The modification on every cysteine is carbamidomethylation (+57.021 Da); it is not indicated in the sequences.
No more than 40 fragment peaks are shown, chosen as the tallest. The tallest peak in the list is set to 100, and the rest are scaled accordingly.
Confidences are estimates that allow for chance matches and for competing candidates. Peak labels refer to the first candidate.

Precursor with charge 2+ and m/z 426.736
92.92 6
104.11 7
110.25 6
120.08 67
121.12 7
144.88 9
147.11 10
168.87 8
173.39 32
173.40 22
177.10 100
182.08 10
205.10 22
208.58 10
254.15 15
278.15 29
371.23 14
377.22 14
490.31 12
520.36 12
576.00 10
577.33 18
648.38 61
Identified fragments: 147.11 = y1 +K | 278.15 = y2 +M | 377.22 = y3 +V | 577.33 = y5 +SL | 648.38 = y6 +A | 205.10 = b2 +GF | 177.10 = a2 | 120.08 = imm. F
Putative IDs:
  GFASLVMK [0.99]
Chemical formula: C39H65N9O10S; Monoisotopic mass: 851.4575 Da; Explained intensity: 64%; Cleavages seen: 5 of 7; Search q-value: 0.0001; Source protein: L-glutamate gamma-semialdehyde dehydrogenase (rocA2, A0A0D8FUP3); Position in protein: 37-44; Order not fixed by the main ion series: G1-F2, S4-L5

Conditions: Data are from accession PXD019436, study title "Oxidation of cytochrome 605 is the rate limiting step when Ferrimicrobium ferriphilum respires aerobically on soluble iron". The sample derives from Ferrimicrobium acidiphilum DSM 19497. Sample conditions: run type: fraction series; strain: DSM 19497; material: cells; fraction: basic reverse phase fraction 12. Protein cleavage by trypsin. Measured on Orbitrap Fusion (HCD).